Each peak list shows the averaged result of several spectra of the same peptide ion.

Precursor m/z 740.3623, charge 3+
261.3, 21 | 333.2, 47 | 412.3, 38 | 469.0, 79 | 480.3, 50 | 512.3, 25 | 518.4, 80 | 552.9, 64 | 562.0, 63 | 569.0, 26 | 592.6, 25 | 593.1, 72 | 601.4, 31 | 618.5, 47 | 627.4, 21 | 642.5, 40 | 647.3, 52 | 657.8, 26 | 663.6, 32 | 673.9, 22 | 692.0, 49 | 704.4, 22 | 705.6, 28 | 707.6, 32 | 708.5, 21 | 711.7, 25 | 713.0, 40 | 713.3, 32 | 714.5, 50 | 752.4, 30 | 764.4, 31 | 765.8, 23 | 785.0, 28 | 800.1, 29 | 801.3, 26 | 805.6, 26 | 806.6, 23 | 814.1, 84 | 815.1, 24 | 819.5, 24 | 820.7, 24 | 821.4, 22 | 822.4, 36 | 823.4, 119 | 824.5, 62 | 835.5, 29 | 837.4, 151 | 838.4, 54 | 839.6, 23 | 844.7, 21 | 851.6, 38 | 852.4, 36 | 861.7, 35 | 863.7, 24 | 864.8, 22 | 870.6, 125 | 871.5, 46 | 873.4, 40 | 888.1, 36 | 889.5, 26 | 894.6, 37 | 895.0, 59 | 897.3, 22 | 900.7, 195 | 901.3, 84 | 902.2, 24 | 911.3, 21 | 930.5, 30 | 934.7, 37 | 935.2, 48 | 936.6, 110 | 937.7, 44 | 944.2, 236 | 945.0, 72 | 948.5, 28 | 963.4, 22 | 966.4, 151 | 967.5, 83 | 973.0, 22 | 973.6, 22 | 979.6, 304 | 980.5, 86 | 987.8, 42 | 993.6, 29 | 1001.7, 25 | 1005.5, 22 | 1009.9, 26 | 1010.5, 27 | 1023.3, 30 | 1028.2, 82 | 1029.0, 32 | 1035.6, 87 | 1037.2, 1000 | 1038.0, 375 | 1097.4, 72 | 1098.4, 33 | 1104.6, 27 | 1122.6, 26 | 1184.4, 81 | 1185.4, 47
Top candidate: HPAVIYAALVSMEDELM(ox)GEK (99%)
Molecular formula: C97H155N23O32S2
Matched intensity: 44%
Source protein: Enterobactin synthase component E (entE, P10378)
Residues: 454-473
Residues whose order the peaks leave open: H1-A7, D14-E15, G18-E19
Fragment annotation: b19++ at 1037.2, b17++ at 944.2, y8 at 966.4, y7 at 837.4, b16++ at 870.6, b8 at 823.4, b9 at 936.6, b10 at 1035.6, b15++ at 814.1, y8 isotope at 967.5, b19-H2O++ at 1028.2, y10 at 1184.4, y9 at 1097.4, b8 isotope at 824.5, y7 isotope at 838.4, y4 at 480.3, y10 isotope at 1185.4, y3 at 333.2, b9 isotope at 937.7, y9 isotope at 1098.4, b7 at 752.4, b11 at 1122.6

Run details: The sample was obtained from Escherichia coli. Fragmentation | CID. Fragments were measured at unit resolution, so match them within 0.5 m/z.